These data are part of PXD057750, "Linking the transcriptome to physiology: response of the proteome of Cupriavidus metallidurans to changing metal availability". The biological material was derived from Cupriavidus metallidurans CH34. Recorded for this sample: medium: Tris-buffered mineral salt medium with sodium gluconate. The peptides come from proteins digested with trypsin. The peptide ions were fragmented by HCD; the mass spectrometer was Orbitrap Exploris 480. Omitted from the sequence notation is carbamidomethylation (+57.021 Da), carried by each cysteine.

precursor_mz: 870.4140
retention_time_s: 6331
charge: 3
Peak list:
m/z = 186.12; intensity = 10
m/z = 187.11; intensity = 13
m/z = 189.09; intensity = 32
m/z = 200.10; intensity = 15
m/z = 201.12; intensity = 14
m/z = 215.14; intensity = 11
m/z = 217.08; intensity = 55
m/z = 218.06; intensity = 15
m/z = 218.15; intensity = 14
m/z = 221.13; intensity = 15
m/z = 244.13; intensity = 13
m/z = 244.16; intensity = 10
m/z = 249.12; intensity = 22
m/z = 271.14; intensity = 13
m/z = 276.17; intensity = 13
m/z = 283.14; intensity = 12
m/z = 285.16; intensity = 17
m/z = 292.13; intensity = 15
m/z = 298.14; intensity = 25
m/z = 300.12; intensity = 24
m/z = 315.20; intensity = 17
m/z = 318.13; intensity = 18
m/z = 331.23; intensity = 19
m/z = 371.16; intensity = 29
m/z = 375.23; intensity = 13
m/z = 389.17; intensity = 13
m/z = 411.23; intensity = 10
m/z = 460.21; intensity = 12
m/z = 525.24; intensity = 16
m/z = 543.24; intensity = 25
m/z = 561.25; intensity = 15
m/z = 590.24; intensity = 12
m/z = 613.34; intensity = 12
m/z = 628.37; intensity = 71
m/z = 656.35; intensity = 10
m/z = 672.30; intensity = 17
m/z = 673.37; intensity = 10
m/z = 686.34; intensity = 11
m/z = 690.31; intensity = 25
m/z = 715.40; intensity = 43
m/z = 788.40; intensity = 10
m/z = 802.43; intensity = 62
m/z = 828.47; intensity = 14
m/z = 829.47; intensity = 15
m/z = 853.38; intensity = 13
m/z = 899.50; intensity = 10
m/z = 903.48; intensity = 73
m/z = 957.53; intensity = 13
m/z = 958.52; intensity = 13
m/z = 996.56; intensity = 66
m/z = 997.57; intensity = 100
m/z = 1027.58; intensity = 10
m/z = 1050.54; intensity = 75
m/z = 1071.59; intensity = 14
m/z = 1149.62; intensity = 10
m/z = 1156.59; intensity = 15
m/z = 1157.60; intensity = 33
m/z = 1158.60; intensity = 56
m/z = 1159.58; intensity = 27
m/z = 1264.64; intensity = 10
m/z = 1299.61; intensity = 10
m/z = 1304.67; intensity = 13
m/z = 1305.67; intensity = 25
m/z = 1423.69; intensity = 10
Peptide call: SETAATFYQSTGTDVFTSSPAELAK
Conf.: 99%
Modified residues: none
Calculated mass: 2608.2181 Da
Matched intensity: 52%
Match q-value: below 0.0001
Protein: Extra-cytoplasmic solute receptor (bug, Q1LAT5)
Measured neutral mass: 2608.220 Da
Order not shown by the fragments: S1-E2, F7-T13, P20-E22, A24-K25
Peak identities: 189.09: a(2), 201.12: y(2)-NH3, 217.08: b(2), 218.15: y(2), 221.13: internal TF-CO, 244.13: internal TAA, 249.12: internal TF, 292.13: internal YQ, 298.14: internal PAE, 300.12: b(3)-H2O, 318.13: b(3), 331.23: y(3), 371.16: b(4)-H2O, 389.17: b(4), 411.23: internal PAEL, 460.21: b(5), 543.24: b(6)-H2O, 561.25: b(6), 628.37: y(6), 690.31: b(7)-H2O, 715.40: y(7), 802.43: y(8), 853.38: b(8)-H2O, 903.48: y(9), 1050.54: y(10), 1149.62: y(11), 1264.64: y(12)